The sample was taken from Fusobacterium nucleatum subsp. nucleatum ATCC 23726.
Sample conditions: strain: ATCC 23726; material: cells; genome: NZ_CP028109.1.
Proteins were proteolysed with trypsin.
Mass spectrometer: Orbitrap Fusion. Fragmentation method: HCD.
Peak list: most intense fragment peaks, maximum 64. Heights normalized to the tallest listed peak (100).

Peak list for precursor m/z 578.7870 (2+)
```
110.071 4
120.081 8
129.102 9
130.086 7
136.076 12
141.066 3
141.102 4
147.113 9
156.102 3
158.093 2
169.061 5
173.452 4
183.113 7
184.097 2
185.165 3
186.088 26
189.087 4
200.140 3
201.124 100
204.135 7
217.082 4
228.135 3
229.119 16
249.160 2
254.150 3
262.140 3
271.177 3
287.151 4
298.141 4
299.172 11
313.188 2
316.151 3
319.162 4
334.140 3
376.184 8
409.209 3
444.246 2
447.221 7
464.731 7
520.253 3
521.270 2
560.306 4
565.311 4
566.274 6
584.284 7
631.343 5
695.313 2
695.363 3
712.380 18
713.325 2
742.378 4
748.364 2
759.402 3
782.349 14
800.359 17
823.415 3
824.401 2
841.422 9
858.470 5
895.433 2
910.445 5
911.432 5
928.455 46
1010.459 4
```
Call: DLSEFRFDK
Probability: 99%
Alternatives: none close
Mods: none
Calculated mass: 1155.5560 Da
Precursor mass error: +2.9 ppm
Bonds covered: 8 of 8
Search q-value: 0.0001
Residues the ladder does not order: none
Peaks accounted for:
120.081 → F immonium
129.102 → y1-H2O
130.086 → y1-NH3
147.113 → y1
189.087 → internal SE-CO
201.124 → a2
217.082 → internal SE
229.119 → b2
262.140 → y2
298.141 → b3-H2O
316.151 → b3
409.209 → y3
464.731 → y7(2+)
520.253 → internal SEFR
521.270 → y8(2+)
565.311 → y4
566.274 → internal FRFD
712.380 → y5
748.364 → b6
823.415 → y6-H2O
824.401 → y6-NH3
841.422 → y6
895.433 → b7
910.445 → y7-H2O
911.432 → y7-NH3
928.455 → y7
1010.459 → b8